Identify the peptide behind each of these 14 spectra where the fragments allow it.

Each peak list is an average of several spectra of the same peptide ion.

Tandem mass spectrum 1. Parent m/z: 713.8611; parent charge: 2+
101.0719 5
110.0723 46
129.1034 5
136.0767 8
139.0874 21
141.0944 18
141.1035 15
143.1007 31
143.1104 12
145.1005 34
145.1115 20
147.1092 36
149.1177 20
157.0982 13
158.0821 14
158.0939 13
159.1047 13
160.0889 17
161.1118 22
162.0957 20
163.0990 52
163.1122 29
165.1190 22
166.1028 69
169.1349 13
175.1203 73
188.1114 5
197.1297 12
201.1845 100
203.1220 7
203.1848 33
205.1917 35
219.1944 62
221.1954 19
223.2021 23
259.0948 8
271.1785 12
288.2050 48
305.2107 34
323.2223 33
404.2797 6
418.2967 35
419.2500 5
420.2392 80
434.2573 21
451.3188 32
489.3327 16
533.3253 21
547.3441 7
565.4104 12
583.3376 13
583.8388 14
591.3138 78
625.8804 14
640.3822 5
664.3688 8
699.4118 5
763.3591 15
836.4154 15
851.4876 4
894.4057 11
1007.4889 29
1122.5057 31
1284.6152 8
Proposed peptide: (+304.21)-DLMGN(+0.98)SSELR
Confidence in the match: 0.99
Matched intensity: 30%
Residues whose order the peaks leave open: G4-N5, S6-E8
Ions assigned: 175.12 = y1, 288.21 = y2, 591.31 = y5, 763.36 = y7, 894.41 = y8, 1007.49 = y9, 420.24 = b1, 533.33 = b2, 664.37 = b3, 836.42 = b5, 158.09 = y1-NH3, 271.18 = y2-NH3, 1122.51 = b8-NH3, 305.21 = tag ion

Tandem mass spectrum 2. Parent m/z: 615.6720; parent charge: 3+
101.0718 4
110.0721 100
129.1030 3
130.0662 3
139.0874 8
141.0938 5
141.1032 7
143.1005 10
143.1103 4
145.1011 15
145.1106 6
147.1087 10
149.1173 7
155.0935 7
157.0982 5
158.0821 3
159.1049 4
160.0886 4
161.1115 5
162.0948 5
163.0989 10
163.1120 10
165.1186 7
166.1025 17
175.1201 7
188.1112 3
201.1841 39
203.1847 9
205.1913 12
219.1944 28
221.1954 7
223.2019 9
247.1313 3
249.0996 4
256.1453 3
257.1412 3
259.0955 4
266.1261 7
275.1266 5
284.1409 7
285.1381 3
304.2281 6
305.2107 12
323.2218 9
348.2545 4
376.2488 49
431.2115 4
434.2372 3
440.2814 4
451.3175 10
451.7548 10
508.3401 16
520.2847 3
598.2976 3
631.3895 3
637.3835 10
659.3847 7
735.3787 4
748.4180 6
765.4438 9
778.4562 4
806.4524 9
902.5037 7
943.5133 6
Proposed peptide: (+304.21)-APWFHHQEGK(+304.21)
Confidence in the match: 0.99
Matched intensity: 50%
Residues whose order the peaks leave open: P2-W3
Ions assigned: 451.32 = y1, 508.34 = y2, 637.38 = y3, 765.44 = y4, 902.50 = y5, 451.75 = y5 2+, 520.28 = y6 2+, 735.38 = y9 2+, 376.25 = b1, 659.38 = b3, 806.45 = b4, 943.51 = b5, 748.42 = y4-NH3, 348.25 = a1, 631.39 = a3, 778.46 = a4, 247.13 = HH-CO internal, 256.15 = PW-CO internal, 257.14 = FH-CO internal, 266.13 = HQ internal, 275.13 = HH internal, 284.14 = PW internal, 285.14 = FH internal, 431.21 = PWF internal, 101.07 = immonium Q, 110.07 = immonium H, 305.21 = tag ion

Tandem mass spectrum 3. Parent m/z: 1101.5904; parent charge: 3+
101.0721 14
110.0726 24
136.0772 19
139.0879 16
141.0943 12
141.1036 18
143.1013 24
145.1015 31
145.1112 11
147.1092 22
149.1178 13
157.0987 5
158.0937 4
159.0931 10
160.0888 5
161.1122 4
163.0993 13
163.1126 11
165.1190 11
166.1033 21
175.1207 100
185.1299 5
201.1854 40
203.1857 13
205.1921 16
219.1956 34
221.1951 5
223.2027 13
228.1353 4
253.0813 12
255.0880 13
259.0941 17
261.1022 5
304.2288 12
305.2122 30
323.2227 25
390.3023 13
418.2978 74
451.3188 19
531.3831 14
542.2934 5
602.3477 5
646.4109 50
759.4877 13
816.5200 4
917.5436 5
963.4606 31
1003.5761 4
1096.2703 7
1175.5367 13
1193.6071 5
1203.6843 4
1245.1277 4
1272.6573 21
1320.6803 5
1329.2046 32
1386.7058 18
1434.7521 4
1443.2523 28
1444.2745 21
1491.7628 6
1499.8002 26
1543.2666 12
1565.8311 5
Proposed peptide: (+304.21)-ILDLGTGTGAIALALASERPDC(+57.02)EITAVDR
Confidence in the match: 0.90
Matched intensity: 44%
Residues whose order the peaks leave open: G7-A10, I11-R19, P20-D21, C22-D28
Ions assigned: 175.12 = y1, 963.46 = y8, 1175.54 = y10, 1193.61 = y23 2+, 1272.66 = y25 2+, 1329.20 = y26 2+, 1386.71 = y27 2+, 1443.25 = y28 2+, 418.30 = b1, 531.38 = b2, 646.41 = b3, 759.49 = b4, 816.52 = b5, 917.54 = b6, 1203.68 = b10, 158.09 = y1-NH3, 1320.68 = y26-NH3 2+, 1434.75 = y28-NH3 2+, 390.30 = a1, 185.13 = AI internal, 305.21 = tag ion

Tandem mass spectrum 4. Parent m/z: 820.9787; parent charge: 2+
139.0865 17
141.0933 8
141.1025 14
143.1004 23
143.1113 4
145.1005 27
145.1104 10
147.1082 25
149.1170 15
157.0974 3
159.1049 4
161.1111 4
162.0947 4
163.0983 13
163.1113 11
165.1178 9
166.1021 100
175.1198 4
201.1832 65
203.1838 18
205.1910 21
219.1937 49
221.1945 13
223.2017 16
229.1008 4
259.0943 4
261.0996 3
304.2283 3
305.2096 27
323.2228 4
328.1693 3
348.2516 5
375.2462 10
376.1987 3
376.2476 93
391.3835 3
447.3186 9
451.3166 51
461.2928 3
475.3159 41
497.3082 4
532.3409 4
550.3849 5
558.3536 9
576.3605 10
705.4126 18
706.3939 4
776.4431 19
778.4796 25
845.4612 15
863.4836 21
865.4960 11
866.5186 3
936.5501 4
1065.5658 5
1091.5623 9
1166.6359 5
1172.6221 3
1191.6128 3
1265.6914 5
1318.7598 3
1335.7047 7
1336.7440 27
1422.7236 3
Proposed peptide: (+304.21)-AVTEASPMVK(+304.21)
Confidence in the match: 0.99
Matched intensity: 41%
Residues whose order the peaks leave open: P7-M8
Ions assigned: 451.32 = y1, 550.38 = y2, 778.48 = y4, 865.50 = y5, 936.55 = y6, 1065.57 = y7, 1166.64 = y8, 1265.69 = y9, 376.25 = b1, 475.32 = b2, 576.36 = b3, 705.41 = b4, 776.44 = b5, 863.48 = b6, 1091.56 = b8, 558.35 = b3-H2O, 845.46 = b6-H2O, 1172.62 = b9-H2O, 348.25 = a1, 447.32 = a2, 328.17 = PMV internal, 305.21 = tag ion

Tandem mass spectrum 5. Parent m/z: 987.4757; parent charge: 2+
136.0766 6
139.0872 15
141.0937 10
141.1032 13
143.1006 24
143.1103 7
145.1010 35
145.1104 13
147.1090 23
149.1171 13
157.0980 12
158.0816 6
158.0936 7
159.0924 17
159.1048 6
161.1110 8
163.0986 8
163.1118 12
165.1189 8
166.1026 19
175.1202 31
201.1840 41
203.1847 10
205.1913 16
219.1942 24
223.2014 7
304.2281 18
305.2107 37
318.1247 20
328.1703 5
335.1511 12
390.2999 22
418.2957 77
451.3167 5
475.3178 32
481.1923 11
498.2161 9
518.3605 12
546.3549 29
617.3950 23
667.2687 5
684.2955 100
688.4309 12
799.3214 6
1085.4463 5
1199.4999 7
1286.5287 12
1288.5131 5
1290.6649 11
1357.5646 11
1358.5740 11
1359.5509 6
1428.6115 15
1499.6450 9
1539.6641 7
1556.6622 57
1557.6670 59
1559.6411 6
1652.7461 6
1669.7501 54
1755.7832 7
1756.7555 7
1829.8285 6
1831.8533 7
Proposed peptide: (+304.21)-IGAAASNTNADWYC(+57.02)R
Confidence in the match: 0.99
Matched intensity: 59%
Residues whose order the peaks leave open: T8-A10
Ions assigned: 175.12 = y1, 335.15 = y2, 498.22 = y3, 684.30 = y4, 799.32 = y5, 1085.45 = y8, 1199.50 = y9, 1286.53 = y10, 1357.56 = y11, 1428.61 = y12, 1499.65 = y13, 1556.66 = y14, 418.30 = b1, 475.32 = b2, 546.35 = b3, 617.40 = b4, 688.43 = b5, 1290.66 = b11, 158.09 = y1-NH3, 318.12 = y2-NH3, 481.19 = y3-NH3, 667.27 = y4-NH3, 390.30 = a1, 518.36 = a3, 136.08 = immonium Y, 159.09 = immonium W, 305.21 = tag ion, 1358.57 = y11 isotope, 1557.67 = y14 isotope

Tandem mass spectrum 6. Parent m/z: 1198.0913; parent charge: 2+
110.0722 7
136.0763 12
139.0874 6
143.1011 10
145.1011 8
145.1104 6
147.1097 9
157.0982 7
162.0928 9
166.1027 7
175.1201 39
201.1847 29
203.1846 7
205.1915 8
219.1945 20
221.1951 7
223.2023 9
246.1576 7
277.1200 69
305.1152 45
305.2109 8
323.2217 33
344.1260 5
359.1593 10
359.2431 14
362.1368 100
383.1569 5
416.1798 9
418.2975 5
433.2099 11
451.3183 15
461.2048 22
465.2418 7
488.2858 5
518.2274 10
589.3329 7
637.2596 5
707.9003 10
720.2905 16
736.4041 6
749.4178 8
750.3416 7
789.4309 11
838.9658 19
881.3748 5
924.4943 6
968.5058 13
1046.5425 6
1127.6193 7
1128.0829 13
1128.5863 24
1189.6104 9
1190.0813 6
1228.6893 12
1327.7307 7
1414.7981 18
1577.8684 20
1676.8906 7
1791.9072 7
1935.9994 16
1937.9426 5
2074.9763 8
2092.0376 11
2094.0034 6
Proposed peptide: (+304.21)-C(+57.02)SVEELAQYFDTTGTTIR
Confidence in the match: 0.60
Ions assigned: 175.12 = y1, 749.42 = y7, 465.24 = b1, 1189.61 = precursor-NH3 2+, 136.08 = immonium Y, 305.21 = tag ion

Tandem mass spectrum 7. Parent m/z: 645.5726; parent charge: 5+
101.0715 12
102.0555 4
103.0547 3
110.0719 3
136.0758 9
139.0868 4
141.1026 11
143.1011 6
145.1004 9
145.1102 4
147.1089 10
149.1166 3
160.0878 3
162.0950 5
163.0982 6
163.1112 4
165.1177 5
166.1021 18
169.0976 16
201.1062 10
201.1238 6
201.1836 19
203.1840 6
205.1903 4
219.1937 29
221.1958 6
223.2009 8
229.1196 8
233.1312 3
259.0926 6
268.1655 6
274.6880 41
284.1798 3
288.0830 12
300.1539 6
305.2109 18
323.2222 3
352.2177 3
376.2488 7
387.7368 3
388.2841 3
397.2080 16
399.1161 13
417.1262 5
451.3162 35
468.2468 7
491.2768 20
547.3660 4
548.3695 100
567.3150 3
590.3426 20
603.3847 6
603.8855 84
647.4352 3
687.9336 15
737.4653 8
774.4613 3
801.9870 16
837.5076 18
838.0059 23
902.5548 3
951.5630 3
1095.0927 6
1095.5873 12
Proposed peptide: (+304.21)-ADVLAK(+304.21)PAVEAVEN(+0.98)GDIQFVPK(+304.21)
Confidence in the match: 0.99
Matched intensity: 70%
Residues whose order the peaks leave open: L4-A5, P7-A8, V12-E13, N14-D16, I17-F19
Ions assigned: 451.32 = y1, 548.37 = y2, 274.69 = y2 2+, 647.44 = y3, 376.25 = b1, 491.28 = b2, 590.34 = b3, 774.46 = b5, 603.89 = b6 2+, 687.93 = b8 2+, 737.47 = b9 2+, 801.99 = b10 2+, 837.51 = b11 2+, 951.56 = b13 2+, 1095.09 = b16 2+, 141.10 = PA-CO internal, 169.10 = PA internal, 201.12 = VE-CO internal, 229.12 = VE internal, 268.17 = PAV internal, 288.08 = N(+0.98)GD internal, 300.15 = AVE internal, 397.21 = PAVE internal, 417.13 = EN(+0.98)GD internal, 468.25 = PAVEA internal, 567.32 = PAVEAV internal, 101.07 = immonium Q, 102.06 = immonium E, 305.21 = tag ion, 838.01 = b11 2+ isotope, 1095.59 = b16 2+ isotope

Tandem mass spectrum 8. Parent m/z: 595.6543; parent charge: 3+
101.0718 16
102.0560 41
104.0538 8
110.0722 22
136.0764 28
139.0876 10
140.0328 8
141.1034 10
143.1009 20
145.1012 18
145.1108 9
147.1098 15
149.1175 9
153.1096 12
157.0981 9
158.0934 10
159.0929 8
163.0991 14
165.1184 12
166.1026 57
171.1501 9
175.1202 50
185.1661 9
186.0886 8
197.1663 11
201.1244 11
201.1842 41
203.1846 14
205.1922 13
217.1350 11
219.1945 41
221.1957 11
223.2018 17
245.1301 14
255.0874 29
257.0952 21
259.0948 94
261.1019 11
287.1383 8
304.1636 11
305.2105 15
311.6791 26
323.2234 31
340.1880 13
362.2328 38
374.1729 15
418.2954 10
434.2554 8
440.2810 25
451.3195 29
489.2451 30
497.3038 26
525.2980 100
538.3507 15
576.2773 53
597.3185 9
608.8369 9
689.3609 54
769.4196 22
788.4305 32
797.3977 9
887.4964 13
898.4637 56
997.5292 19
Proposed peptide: (+304.21)-GYPFEVVLSGQER
Confidence in the match: 0.99
Matched intensity: 46%
Residues whose order the peaks leave open: P3-F4, G10-Q11
Ions assigned: 175.12 = y1, 304.16 = y2, 489.25 = y4, 245.13 = y4 2+, 576.28 = y5, 689.36 = y6, 788.43 = y7, 887.50 = y8, 362.23 = b1, 525.30 = b2, 769.42 = b4, 898.46 = b5, 997.53 = b6, 158.09 = y1-NH3, 287.14 = y2-NH3, 497.30 = a2, 374.17 = PFE internal, 101.07 = immonium Q, 102.06 = immonium E, 136.08 = immonium Y, 305.21 = tag ion

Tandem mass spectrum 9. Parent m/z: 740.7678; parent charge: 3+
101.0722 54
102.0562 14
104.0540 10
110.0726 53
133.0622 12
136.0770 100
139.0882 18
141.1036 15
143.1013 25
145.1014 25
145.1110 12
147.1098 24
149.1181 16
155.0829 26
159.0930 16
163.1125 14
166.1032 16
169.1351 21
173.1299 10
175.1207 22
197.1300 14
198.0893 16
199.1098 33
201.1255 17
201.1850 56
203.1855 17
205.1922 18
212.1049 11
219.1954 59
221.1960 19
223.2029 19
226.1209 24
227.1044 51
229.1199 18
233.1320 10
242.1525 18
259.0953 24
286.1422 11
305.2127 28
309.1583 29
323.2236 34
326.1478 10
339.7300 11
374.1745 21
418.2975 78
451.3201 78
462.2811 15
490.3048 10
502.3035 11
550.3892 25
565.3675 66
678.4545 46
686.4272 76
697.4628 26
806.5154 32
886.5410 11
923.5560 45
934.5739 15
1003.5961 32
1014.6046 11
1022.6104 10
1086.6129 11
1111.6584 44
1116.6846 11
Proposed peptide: (+304.21)-IFIQQSIYPEFVK(+304.21)
Confidence in the match: 0.99
Matched intensity: 40%
Residues whose order the peaks leave open: S6-I7, P9-E10
Ions assigned: 451.32 = y1, 550.39 = y2, 697.46 = y3, 923.56 = y5, 462.28 = y5 2+, 1086.61 = y6, 418.30 = b1, 565.37 = b2, 678.45 = b3, 806.52 = b4, 934.57 = b5, 1003.60 = b6-H2O, 1116.68 = b7-H2O, 374.17 = PEF internal, 101.07 = immonium Q, 102.06 = immonium E, 136.08 = immonium Y, 305.21 = tag ion

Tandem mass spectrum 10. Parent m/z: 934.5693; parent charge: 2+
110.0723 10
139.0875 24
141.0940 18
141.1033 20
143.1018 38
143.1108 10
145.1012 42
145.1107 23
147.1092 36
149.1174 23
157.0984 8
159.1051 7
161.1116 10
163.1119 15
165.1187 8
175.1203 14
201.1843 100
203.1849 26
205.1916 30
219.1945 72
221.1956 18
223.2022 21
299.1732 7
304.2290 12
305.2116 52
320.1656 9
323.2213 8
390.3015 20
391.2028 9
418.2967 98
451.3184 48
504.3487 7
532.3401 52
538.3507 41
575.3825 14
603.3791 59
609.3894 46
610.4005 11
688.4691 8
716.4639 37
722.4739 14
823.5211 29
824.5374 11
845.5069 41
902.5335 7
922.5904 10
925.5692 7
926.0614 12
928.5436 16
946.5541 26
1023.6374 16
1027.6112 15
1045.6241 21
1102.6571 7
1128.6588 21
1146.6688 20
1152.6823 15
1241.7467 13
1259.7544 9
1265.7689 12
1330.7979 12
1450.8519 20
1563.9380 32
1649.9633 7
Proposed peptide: (+304.21)-INALETVTIASK(+304.21)
Confidence in the match: 0.99
Matched intensity: 56%
Residues whose order the peaks leave open: none
Ions assigned: 451.32 = y1, 538.35 = y2, 609.39 = y3, 722.47 = y4, 823.52 = y5, 922.59 = y6, 1023.64 = y7, 1152.68 = y8, 1265.77 = y9, 1450.85 = y11, 418.30 = b1, 532.34 = b2, 603.38 = b3, 716.46 = b4, 845.51 = b5, 946.55 = b6, 1045.62 = b7, 1146.67 = b8, 1259.75 = b9, 1330.80 = b10, 928.54 = b6-H2O, 1027.61 = b7-H2O, 1128.66 = b8-H2O, 1241.75 = b9-H2O, 390.30 = a1, 504.35 = a2, 575.38 = a3, 688.47 = a4, 925.57 = precursor-H2O 2+, 926.06 = precursor-NH3 2+, 299.17 = NAL internal, 305.21 = tag ion, 610.40 = y3 isotope, 824.54 = y5 isotope

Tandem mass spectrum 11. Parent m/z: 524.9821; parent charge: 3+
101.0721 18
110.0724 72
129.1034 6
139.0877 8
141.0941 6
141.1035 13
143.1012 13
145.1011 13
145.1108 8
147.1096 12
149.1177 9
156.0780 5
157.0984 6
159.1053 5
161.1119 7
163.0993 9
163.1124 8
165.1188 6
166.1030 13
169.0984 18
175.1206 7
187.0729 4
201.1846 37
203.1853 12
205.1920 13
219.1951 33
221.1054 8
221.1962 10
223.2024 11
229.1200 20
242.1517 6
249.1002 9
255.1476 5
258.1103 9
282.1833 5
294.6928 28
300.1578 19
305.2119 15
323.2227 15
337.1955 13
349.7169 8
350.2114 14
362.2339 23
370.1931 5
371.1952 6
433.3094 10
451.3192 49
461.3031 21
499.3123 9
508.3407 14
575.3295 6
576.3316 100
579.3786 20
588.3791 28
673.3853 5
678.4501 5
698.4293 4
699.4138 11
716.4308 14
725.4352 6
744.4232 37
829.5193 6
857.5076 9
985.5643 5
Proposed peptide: (+304.21)-GVDPALQHK(+304.21)
Confidence in the match: 0.99
Matched intensity: 55%
Residues whose order the peaks leave open: none
Ions assigned: 451.32 = y1, 588.38 = y2, 294.69 = y2 2+, 716.43 = y3, 829.52 = y4, 499.31 = y6 2+, 362.23 = b1, 461.30 = b2, 576.33 = b3, 673.39 = b4, 744.42 = b5, 857.51 = b6, 985.56 = b7, 698.43 = y3-H2O, 699.41 = y3-NH3, 350.21 = y3-NH3 2+, 433.31 = a2, 141.10 = PA-CO internal, 169.10 = PA internal, 242.15 = LQ internal, 282.18 = PAL internal, 101.07 = immonium Q, 110.07 = immonium H, 305.21 = tag ion

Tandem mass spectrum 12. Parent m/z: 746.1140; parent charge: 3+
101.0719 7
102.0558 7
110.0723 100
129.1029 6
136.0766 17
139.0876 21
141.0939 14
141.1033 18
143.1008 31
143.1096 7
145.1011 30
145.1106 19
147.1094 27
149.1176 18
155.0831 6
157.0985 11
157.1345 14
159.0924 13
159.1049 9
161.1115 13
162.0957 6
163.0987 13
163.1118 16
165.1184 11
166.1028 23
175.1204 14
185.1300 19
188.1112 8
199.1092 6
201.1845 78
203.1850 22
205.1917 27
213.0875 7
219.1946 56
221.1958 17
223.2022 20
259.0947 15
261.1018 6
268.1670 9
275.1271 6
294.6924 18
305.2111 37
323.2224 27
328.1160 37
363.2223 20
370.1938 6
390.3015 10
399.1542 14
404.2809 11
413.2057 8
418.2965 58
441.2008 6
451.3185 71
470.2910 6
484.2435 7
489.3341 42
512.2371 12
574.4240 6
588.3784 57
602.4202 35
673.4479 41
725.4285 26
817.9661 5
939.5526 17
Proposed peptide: (+304.21)-IAIAPDDIAITLHHK(+304.21)
Confidence in the match: 0.99
Matched intensity: 45%
Residues whose order the peaks leave open: P5-I10, T11-L12
Ions assigned: 451.32 = y1, 588.38 = y2, 294.69 = y2 2+, 725.43 = y3, 363.22 = y3 2+, 470.29 = y5 2+, 817.97 = y12 2+, 418.30 = b1, 489.33 = b2, 602.42 = b3, 673.45 = b4, 390.30 = a1, 574.42 = a3, 328.12 = PDD internal, 399.15 = APDD internal, 441.20 = PDDI internal, 512.24 = PDDIA internal, 110.07 = immonium H, 305.21 = tag ion

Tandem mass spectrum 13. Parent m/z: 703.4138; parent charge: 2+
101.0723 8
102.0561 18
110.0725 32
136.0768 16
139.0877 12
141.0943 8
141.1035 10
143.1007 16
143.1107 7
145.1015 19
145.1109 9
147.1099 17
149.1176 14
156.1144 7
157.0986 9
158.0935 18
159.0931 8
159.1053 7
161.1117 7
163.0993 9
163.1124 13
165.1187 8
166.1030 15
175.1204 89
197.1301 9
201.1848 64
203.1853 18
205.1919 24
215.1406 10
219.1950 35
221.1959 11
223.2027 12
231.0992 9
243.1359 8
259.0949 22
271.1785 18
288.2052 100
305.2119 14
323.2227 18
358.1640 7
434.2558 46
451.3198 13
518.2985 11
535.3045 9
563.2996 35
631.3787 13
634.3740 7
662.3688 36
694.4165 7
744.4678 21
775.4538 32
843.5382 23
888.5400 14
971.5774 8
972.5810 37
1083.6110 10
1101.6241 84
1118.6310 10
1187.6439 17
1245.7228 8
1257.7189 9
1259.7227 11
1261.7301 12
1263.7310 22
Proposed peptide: (+304.21)-EEVLLTEIR
Confidence in the match: 0.99
Matched intensity: 48%
Residues whose order the peaks leave open: T6-E7
Ions assigned: 175.12 = y1, 288.21 = y2, 518.30 = y4, 631.38 = y5, 744.47 = y6, 843.54 = y7, 972.58 = y8, 434.26 = b1, 563.30 = b2, 662.37 = b3, 775.45 = b4, 888.54 = b5, 1118.63 = b7, 158.09 = y1-NH3, 271.18 = y2-NH3, 971.58 = b6-H2O, 535.30 = a2, 634.37 = a3, 694.42 = precursor-H2O 2+, 197.13 = LT-H2O internal, 215.14 = LT internal, 231.10 = TE internal, 243.14 = EI internal, 102.06 = immonium E, 305.21 = tag ion

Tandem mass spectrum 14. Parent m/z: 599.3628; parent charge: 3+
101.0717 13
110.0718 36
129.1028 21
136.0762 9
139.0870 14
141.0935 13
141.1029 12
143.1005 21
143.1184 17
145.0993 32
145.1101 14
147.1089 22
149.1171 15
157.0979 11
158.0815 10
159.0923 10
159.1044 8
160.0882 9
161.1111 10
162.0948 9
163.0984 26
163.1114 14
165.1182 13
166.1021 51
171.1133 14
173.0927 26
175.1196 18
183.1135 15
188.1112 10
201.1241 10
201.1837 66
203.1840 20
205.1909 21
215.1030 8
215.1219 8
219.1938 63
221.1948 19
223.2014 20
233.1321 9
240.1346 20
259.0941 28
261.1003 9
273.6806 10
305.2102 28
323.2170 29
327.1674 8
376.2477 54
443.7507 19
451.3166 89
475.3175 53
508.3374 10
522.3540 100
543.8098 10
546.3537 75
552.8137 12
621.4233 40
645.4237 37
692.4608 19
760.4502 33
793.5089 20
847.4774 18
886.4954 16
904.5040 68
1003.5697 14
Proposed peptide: (+304.21)-AVAVDSGVTAVAK(+304.21)
Confidence in the match: 0.99
Matched intensity: 53%
Residues whose order the peaks leave open: none
Ions assigned: 451.32 = y1, 522.35 = y2, 621.42 = y3, 692.46 = y4, 793.51 = y5, 376.25 = b1, 475.32 = b2, 546.35 = b3, 645.42 = b4, 760.45 = b5, 847.48 = b6, 904.50 = b7, 1003.57 = b8, 886.50 = b7-H2O, 129.10 = GV-CO internal, 143.12 = VA-CO internal, 145.10 = TA-CO internal, 157.10 = GV internal, 171.11 = VA internal, 173.09 = TA internal, 183.11 = VT-H2O internal, 201.12 = VT internal, 215.10 = VD internal, 305.21 = tag ion

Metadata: Organism(s): Escherichia coli. The peptide ions were fragmented by HCD.